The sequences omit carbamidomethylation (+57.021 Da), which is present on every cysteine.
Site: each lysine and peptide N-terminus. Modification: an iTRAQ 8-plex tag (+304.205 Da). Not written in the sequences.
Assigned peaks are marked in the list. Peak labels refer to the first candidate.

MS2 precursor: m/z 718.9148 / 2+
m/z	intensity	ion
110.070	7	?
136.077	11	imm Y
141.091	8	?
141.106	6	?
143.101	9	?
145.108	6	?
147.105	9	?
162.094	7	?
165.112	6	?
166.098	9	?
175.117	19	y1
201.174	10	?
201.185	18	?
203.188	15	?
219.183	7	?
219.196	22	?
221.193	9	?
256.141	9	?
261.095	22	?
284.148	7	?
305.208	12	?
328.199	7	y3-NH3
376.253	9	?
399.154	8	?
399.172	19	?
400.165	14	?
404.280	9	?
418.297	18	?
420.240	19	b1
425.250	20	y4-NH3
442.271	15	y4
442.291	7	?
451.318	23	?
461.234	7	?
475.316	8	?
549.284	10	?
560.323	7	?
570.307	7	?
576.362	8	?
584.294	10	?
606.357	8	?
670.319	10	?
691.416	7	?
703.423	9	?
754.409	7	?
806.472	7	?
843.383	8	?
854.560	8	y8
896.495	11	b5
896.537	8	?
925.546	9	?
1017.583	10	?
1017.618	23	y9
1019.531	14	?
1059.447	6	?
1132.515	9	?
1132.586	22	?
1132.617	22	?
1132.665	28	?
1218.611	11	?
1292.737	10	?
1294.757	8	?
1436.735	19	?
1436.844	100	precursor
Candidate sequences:
  DYSLLVPGLR (confidence 0.90)
Theoretical neutral mass: 1435.8342 Da
Precursor mass error: -13.3 ppm
Matched intensity: 28%
Cleavages seen: 5 of 9
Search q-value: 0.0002
Source protein: EGF-like domain-containing protein (LRP1B, A0ABI7Z6B7)
Protein positions: 1312-1321
Protein's organism: Felis catus
Neutral mass: 1435.815 Da

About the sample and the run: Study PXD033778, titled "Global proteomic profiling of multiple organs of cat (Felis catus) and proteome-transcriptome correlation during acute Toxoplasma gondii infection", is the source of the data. Origin (species): Felis catus. The sample: time: 7 days post-infection. Peptides were generated by digestion with trypsin. What were the spectra measured on? TripleTOF 5600.